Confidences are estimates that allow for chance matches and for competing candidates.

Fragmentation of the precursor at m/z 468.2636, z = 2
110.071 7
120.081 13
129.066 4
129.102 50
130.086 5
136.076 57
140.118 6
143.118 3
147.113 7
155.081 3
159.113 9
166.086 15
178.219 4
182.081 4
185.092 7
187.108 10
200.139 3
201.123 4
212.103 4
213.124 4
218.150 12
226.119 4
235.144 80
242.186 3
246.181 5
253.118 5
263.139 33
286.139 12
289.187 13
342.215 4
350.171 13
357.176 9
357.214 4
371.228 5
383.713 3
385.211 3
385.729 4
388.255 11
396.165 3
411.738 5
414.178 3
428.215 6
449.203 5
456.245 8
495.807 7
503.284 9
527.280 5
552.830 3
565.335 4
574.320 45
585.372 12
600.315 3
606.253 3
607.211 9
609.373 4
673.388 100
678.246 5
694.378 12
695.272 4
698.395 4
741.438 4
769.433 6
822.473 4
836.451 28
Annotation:
147.113,y1+
218.150,y2+
289.187,y3+
388.255,y4+
503.284,y5+
574.320,y6+
673.388,y7+
836.451,y8+
263.139,b2+
129.102,y1-H2O+
130.086,y1-NH3+
200.139,y2-H2O+
201.123,y2-NH3+
371.228,y4-NH3+
235.144,a2+
286.139,int. VAD
357.176,int. ADVA
385.211,int. VADV
449.203,int. YVAD
136.076,Imm-Y
Sequence: VYVADVAAK
Posterior probability: 99%
Modifications: none; Elemental formula: C43H70N10O13; Calculated monoisotopic mass: 934.5124 Da; Error: +0.3 ppm; Matched intensity: 66%; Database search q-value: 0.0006

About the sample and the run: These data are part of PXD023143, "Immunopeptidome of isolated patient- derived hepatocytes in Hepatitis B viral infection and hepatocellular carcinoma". Species: Homo sapiens. Experimental condition: extract: HLA-I bound peptides (immunoprecipitation). Sample preparation did not include digestion with a protease. Instrument: Orbitrap Fusion Lumos, HCD.